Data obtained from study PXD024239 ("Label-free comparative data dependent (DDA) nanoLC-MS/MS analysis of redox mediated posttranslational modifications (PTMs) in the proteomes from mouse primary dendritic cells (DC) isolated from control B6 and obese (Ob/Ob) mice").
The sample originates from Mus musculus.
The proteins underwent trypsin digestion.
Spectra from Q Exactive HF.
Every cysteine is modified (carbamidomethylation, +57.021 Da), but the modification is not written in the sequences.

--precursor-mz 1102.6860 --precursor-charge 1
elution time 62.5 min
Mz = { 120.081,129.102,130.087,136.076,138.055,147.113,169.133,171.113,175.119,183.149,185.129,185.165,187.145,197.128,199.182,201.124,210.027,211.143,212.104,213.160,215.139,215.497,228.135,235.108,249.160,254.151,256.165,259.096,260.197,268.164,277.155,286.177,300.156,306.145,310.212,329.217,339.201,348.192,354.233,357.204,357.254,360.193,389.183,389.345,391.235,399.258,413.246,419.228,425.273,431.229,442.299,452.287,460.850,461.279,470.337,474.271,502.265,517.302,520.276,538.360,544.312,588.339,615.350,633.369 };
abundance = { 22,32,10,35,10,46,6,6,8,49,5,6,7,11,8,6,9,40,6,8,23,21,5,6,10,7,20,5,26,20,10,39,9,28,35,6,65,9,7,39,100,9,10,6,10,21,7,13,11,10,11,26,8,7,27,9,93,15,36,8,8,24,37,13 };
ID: ITLAAYLPLK
Estimated probability: 0.99
Molecular formula: C54H91N11O13 | Monoisotopic mass: 1101.6798 Da | Backbone bonds with an ion: 6 of 9 | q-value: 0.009 | Protein match: Nuclear pore membrane glycoprotein 210 (Nup210, Q9QY81) | Protein positions: 635-644 | Stretches of unproven order: I1-T2, L3-A4, A5-Y6
Labelled peaks:
y3: 357.254
y1: 147.113
TLA internal: 286.177
b6-H2O: 615.350
Y immonium: 136.076
y1-H2O: 129.102
AAY internal: 306.145
y4: 470.337
y2: 260.197
b5-H2O: 452.287
b2: 215.139
b4: 399.258
TLA-H2O internal: 268.164
LAA internal: 256.165
b6: 633.369
LAAY internal: 419.228
AYL internal: 348.192
a2: 187.145